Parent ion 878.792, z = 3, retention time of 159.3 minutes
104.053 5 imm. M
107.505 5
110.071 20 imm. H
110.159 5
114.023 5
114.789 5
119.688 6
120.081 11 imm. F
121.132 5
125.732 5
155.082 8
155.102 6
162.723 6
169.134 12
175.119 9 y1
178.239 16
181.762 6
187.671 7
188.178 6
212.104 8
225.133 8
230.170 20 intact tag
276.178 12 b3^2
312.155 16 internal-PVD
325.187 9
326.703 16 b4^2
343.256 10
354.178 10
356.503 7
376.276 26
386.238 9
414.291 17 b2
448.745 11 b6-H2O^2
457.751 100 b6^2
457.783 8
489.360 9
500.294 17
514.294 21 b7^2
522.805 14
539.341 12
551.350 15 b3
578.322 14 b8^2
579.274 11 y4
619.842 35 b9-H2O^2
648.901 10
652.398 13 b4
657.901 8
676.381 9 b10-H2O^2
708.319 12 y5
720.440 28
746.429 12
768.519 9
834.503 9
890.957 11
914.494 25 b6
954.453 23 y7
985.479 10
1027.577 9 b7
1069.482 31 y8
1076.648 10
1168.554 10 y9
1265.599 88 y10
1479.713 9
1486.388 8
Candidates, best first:
#1 [+229.1629]-AIHTFDLQTLPVDFVEC[+57.0215]LMR, probability 98%
Molecular formula: C116[13C]4H189N28[15N]O33S2
Explained intensity: 60%
Backbone bonds with an ion: 13 of 19
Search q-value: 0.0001
Source protein: Formin like 3 (FMNL3, A0ABI7YWX3)
Position in protein: 664-683
Organism: Felis catus
Neutral mass: 2633.354 Da
Order taken from the database: A1-I2, F5-D6, T9-L10, F14-V15, C17-M19

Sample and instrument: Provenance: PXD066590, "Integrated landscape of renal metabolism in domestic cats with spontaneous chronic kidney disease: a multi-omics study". Sample: Felis catus. Digestion: trypsin. The mass spectrometer used for acquisition was Orbitrap Fusion Lumos.